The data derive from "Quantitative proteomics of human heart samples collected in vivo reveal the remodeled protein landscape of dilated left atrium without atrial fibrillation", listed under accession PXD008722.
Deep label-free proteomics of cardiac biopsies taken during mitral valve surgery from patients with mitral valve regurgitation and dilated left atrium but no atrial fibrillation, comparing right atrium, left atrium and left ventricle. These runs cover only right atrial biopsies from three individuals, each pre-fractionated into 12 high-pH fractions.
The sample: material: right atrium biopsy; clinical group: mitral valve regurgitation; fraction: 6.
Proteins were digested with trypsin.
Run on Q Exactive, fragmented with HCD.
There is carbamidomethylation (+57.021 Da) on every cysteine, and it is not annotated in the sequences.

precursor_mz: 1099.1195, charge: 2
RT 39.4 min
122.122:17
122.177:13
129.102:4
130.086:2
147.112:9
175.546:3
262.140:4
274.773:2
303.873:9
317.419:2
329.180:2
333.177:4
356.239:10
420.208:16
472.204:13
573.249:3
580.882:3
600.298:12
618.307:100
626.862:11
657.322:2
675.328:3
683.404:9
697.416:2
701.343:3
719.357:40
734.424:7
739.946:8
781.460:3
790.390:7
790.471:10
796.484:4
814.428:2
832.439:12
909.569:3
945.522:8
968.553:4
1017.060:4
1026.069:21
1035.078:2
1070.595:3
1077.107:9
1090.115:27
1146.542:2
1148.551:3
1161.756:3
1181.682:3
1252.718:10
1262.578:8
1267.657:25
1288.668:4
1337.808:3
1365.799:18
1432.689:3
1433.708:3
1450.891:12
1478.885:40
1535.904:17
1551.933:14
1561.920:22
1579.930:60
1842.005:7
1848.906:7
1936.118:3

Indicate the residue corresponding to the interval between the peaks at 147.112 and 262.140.
The step is 115.028; aspartate (D) has residue mass 115.027 and matches it.

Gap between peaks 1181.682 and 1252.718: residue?
Difference 71.036, in line with alanine (A) (residue mass 71.037).

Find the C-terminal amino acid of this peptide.
Lysine, K.

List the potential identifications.
AKRPLMVLGSQALLTPTSADK, confident, 99%

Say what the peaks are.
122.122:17 [none]
122.177:13 [none]
129.102:4 [y1-H2O]
130.086:2 [y1-NH3]
147.112:9 [y1]
175.546:3 [none]
262.140:4 [y2]
274.773:2 [none]
303.873:9 [none]
317.419:2 [none]
329.180:2 [none]
333.177:4 [y3]
356.239:10 [b3]
420.208:16 [y4]
472.204:13 [internal PTSAD]
573.249:3 [none]
580.882:3 [none]
600.298:12 [y6-H2O]
618.307:100 [y6]
626.862:11 [b12 2+]
657.322:2 [none]
675.328:3 [none]
683.404:9 [b13 2+]
697.416:2 [b6]
701.343:3 [y7-H2O]
719.357:40 [y7]
734.424:7 [none]
739.946:8 [b14 2+]
781.460:3 [b15-H2O 2+]
790.390:7 [none]
790.471:10 [b15 2+]
796.484:4 [b7]
814.428:2 [y8-H2O]
832.439:12 [y8]
909.569:3 [b8]
945.522:8 [y9]
968.553:4 [b19 2+]
1017.060:4 [b20-H2O 2+]
1026.069:21 [b20 2+]
1035.078:2 [none]
1070.595:3 [none]
1077.107:9 [none]
1090.115:27 [parent-H2O 2+]
1146.542:2 [none]
1148.551:3 [none]
1161.756:3 [none]
1181.682:3 [b11]
1252.718:10 [b12]
1262.578:8 [none]
1267.657:25 [none]
1288.668:4 [y13]
1337.808:3 [a13]
1365.799:18 [b13]
1432.689:3 [none]
1433.708:3 [none]
1450.891:12 [a14]
1478.885:40 [b14]
1535.904:17 [none]
1551.933:14 [a15]
1561.920:22 [b15-H2O]
1579.930:60 [b15]
1842.005:7 [y18]
1848.906:7 [none]
1936.118:3 [none]

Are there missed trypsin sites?
1, C-terminal to K2.

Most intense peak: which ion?
The annotation at m/z 618.307 is y6, which stands for the last 6 residues (PTSADK), charge 1+.

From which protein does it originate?
2-hydroxyacyl-CoA lyase 2 (ILVBL, A1L0T0), residues 283 to 303.

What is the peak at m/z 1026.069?
m/z 1026.069 is b20 2+: the first 20 residues (AKRPLMVLGSQALLTPTSAD), charge 2+.